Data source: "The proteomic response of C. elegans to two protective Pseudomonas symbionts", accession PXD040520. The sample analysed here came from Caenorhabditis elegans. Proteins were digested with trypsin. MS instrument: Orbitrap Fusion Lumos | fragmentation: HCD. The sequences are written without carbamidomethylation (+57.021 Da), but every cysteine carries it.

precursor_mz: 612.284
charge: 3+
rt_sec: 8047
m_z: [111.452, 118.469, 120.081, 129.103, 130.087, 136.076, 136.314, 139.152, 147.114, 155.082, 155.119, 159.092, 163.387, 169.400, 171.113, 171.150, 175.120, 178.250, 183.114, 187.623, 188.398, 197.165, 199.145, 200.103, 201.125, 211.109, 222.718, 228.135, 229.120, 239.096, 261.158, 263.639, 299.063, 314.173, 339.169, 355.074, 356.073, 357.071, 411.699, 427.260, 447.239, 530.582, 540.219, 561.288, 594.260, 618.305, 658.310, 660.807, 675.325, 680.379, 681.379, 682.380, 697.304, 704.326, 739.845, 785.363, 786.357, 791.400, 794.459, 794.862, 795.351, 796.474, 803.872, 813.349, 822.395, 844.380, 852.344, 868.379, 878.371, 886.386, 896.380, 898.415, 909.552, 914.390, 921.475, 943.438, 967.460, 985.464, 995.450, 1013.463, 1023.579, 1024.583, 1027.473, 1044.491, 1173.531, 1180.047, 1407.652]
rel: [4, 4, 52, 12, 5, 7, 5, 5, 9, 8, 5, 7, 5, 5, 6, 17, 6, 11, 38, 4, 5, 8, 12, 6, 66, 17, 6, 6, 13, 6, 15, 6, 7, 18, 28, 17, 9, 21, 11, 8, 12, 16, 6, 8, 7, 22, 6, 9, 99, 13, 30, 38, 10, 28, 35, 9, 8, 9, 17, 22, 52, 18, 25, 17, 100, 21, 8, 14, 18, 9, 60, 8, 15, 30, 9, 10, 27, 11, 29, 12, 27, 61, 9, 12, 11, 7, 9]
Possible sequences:
  EVQASFETVFGGNWNK with a sodium ion in place of a proton (+21.982 Da); the site is not settled	0.90
Observed mass: 1833.830 Da
Peak assignments:
- 120.081: imm F
- 129.103: y1-H2O
- 130.087: y1-NH3
- 147.114: y1
- 159.092: imm W
- 200.103: internal QA
- 201.125: a2
- 211.109: b2-H2O
- 228.135: internal VQ
- 229.120: b2
- 261.158: y2
- 339.169: b3-H2O
- 411.699: y7²⁺
- 447.239: y3
- 561.288: y4
- 618.305: y5
- 660.807: y11²⁺
- 675.325: y6
- 704.326: y12²⁺
- 739.845: y13²⁺
- 794.862: y14-H2O²⁺
- 795.351: y14-NH3²⁺
- 803.872: y14²⁺
- 813.349: b7
- 822.395: y7
- 896.380: b8-H2O
- 914.390: b8
- 921.475: y8
- 985.464: a9
- 995.450: b9-H2O
- 1013.463: b9
- 1173.531: y10
- 1407.652: y12